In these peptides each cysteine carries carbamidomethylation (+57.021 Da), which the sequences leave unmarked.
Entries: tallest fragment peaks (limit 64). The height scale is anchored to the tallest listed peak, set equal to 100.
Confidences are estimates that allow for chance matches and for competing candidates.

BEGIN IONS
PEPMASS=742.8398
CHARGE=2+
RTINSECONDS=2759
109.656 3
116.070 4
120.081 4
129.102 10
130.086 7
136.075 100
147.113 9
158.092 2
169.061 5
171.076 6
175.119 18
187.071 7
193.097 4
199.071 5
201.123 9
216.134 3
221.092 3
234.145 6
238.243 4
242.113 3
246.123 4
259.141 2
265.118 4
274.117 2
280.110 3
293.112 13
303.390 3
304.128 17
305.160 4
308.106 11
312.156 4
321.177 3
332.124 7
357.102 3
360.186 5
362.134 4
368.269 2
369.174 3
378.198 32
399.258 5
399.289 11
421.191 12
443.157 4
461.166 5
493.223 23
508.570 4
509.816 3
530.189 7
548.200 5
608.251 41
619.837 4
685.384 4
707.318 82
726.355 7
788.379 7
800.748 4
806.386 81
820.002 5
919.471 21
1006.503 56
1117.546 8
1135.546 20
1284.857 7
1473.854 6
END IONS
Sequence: EGYESLVVDDGSSK
Posterior probability: 99%
Mods: none | Calculated mass: 1483.6678 Da | Error: -1.9 ppm | Share of listed intensity explained: 74% | Backbone bonds with an ion: 12 of 13 | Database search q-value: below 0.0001 | Protein match: RNA-binding protein 8A (G4VF55) | Taxon: Schistosoma mansoni | Precursor neutral mass: 1483.665 Da
Annotation:
  147.113 y1
  234.145 y2
  321.177 y3
  378.198 y4
  493.223 y5
  608.251 y6
  707.318 y7
  806.386 y8
  919.471 y9
  1006.503 y10
  1135.546 y11
  187.071 b2
  129.102 y1-H2O
  130.086 y1-NH3
  216.134 y2-H2O
  360.186 y4-H2O
  788.379 y8-H2O
  169.061 b2-H2O
  332.124 b3-H2O
  461.166 b4-H2O
  548.200 b5-H2O
  193.097 int. GY-CO
  201.123 int. SL
  221.092 int. GY
  265.118 int. YE-CO
  293.112 int. YE
  399.258 int. SLVV
  136.075 Imm-Y

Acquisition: Origin (species): Schistosoma mansoni. Recorded for this sample: material: esophageal fragment of adult worm; time: adult, 45 days after mouse infection. The digest was prepared with trypsin. Measurements were performed with Q Exactive HF as the instrument.